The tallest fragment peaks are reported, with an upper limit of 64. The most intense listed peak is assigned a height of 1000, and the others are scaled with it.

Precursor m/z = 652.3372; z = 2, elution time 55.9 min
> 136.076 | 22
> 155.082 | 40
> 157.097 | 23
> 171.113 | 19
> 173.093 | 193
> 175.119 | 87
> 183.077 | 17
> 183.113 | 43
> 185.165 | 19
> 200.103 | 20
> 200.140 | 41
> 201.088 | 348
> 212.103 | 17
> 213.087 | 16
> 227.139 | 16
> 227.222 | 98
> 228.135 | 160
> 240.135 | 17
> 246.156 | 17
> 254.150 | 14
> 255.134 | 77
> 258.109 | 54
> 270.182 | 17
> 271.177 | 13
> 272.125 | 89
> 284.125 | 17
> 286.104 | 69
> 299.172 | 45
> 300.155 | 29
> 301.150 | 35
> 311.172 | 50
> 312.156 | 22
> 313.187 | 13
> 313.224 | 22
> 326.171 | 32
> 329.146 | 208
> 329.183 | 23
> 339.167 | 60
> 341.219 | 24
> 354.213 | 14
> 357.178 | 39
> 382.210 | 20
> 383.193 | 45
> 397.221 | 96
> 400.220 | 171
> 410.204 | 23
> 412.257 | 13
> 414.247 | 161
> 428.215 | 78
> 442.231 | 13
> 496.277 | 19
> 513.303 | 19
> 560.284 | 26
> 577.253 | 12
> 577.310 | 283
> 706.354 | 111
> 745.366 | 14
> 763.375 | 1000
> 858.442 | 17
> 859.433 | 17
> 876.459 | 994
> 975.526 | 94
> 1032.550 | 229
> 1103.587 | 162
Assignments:
175.12 → y1
246.16 → y2
414.25 → y4
577.31 → y5
706.35 → y6
763.38 → y7
876.46 → y8
975.53 → y9
1032.55 → y10
1103.59 → y11
201.09 → b2
272.13 → b3
329.15 → b4
428.22 → b5
397.22 → y4-NH3
560.28 → y5-NH3
745.37 → y7-H2O
858.44 → y8-H2O
859.43 → y8-NH3
183.08 → b2-H2O
410.20 → b5-H2O
173.09 → a2
301.15 → a4
400.22 → a5
157.10 → int. GV
171.11 → int. LG
228.14 → int. AGV
240.14 → int. PAA
258.11 → int. EAG
270.18 → int. GVL
300.16 → int. LGE
341.22 → int. AGVL
357.18 → int. EAGV
136.08 → immonium Y
Possible sequences:
1. AEAGVLGEYPAAR - firm, 99%
Modified residues: none
Mass error: +2.3 ppm
Intensity explained: 84%
Residues the ladder does not order: A1-E2, P10-A11

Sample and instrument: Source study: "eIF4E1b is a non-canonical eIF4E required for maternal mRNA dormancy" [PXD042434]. Biological source: Danio rerio. Protein cleavage by trypsin. Fragmentation type: HCD.